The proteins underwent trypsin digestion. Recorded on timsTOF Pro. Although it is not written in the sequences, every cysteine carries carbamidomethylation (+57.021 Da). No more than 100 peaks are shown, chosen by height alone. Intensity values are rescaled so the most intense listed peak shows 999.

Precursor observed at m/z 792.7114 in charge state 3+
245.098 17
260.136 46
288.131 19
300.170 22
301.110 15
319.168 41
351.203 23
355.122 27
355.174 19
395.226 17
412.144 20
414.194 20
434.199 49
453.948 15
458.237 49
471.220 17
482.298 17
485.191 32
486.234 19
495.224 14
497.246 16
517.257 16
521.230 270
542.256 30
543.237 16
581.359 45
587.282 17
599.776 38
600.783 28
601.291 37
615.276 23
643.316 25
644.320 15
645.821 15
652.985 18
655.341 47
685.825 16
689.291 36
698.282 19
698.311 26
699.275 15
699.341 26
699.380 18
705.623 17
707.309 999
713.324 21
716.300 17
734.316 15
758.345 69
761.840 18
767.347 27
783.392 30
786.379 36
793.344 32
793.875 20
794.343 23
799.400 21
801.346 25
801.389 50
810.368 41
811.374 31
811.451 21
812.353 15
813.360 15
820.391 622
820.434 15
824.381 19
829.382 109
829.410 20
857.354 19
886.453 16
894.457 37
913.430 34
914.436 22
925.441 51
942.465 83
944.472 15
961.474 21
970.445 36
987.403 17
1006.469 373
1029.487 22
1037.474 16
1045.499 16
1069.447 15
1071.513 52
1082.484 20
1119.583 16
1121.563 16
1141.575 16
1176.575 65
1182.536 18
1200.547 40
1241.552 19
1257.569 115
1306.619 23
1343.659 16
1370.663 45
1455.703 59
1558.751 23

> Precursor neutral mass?
Multiplying (m/z − 1.00728) by 3 gives a neutral mass of 2375.112 Da.

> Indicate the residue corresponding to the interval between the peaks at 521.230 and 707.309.
Subtraction gives 186.079, which matches the residue mass of tryptophan (W) (186.079).

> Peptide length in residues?
Residue count: 21.

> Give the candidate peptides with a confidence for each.
TWIGANDAIEEGLWLWSDGSR (firm, 99%)

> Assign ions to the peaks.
{"260.136": "a2", "288.131": "b2", "300.170": "internal-WI", "319.168": "y3", "414.194": "internal-NDAI", "434.199": "y4", "458.237": "b4", "486.234": "internal-EGLW", "495.224": "y8-NH3(2+)", "521.230": "y5", "643.316": "b6", "644.320": "b6 iso1", "689.291": "y6-H2O", "707.309": "y6", "758.345": "b7", "801.389": "y14-NH3(2+)", "812.353": "b8-NH3", "813.360": "b8-NH3 iso1", "820.391": "y7", "829.382": "b8", "925.441": "b9-NH3", "942.465": "b9", "1006.469": "y8", "1071.513": "b10", "1176.575": "y10", "1182.536": "b11-H2O", "1200.547": "b11", "1257.569": "b12", "1370.663": "b13"}

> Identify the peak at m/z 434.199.
The m/z 434.199 peak is y4, meaning the last 4 residues (DGSR), charge 1+.

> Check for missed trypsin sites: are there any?
No site was missed.

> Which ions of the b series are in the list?
b2, b4, b6, b7, b8, b9, b10, b11, b12 and b13.